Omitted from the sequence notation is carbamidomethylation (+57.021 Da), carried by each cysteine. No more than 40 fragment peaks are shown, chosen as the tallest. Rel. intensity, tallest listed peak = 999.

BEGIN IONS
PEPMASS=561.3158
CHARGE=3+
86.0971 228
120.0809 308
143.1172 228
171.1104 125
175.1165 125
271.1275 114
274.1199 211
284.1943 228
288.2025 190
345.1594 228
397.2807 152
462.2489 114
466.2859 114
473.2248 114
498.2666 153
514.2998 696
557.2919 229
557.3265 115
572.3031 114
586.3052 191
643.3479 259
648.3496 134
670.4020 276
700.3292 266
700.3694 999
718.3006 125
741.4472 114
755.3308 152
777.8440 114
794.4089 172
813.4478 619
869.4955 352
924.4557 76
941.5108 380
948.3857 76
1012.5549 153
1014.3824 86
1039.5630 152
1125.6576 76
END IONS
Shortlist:
* AVLICLAQLGEPELR (prob. 99%)
PTMs: only the fixed ones | Formula: C74H128N20O22S | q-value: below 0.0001 | Taxon: Homo sapiens | Observed mass: 1680.926 Da | Residues whose order the peaks leave open: A1-V2, C5-L6, P12-E13
Matched peaks: y1 = 175.1165, y2 = 288.2025, y4 = 514.2998, y5 = 643.3479, y6 = 700.3694, y7 = 813.4478, y8 = 941.5108, y9 = 1012.5549, b2 = 171.1104, b3 = 284.1943, b4 = 397.2807, b6 = 670.4020, b7 = 741.4472, b8 = 869.4955, y8-H2O 2+ = 462.2489, y9-NH3 2+ = 498.2666, a2 = 143.1172, internal-CLA = 345.1594, imm(L/I) = 86.0971

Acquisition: Sampled organism(s): Homo sapiens. Recorded for this sample: strain: induced pluripotent stem cell line 606A1, passage 46; material: cell lysate. For digestion, trypsin was used. Mass spectrometer: TripleTOF 5600.